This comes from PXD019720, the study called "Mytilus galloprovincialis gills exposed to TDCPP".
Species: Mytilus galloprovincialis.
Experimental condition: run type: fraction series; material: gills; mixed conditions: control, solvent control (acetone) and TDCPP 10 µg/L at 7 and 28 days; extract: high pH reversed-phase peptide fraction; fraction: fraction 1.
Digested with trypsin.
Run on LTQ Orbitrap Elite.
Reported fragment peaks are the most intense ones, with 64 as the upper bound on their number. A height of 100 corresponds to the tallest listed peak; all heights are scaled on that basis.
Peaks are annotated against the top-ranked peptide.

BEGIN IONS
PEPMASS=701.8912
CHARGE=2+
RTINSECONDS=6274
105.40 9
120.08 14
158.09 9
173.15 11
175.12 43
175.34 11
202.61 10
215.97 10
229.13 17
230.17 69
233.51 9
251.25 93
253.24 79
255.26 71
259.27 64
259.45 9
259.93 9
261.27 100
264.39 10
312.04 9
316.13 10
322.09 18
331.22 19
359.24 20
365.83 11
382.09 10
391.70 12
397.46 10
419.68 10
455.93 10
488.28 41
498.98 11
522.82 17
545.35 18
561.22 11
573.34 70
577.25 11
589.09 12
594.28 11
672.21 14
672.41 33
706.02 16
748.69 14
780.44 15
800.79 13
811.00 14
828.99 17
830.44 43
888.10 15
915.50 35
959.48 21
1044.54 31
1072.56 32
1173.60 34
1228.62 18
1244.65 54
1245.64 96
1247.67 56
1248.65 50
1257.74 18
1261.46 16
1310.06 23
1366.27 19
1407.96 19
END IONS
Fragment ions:
- 158.09: y1-NH3
- 175.12: y1
- 229.13: y2-NH3
- 230.17: intact tag
- 331.22: b1
- 359.24: y3
- 488.28: y4
- 545.35: a3
- 573.34: b3
- 672.41: b4
- 830.44: y7
- 915.50: b6
- 959.48: y8
- 1044.54: b7
- 1072.56: y9
Shortlist: {"[TMT6plex]-TIEVQDELAR": "very high"}
Elemental formula: C57[13C]4H104N15[15N]O21 | Monoisotopic mass: 1401.7666 Da | Share of listed intensity explained: 29% | Backbone bonds with an ion: 7 of 9 | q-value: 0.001 | Protein's organism: Mytilus galloprovincialis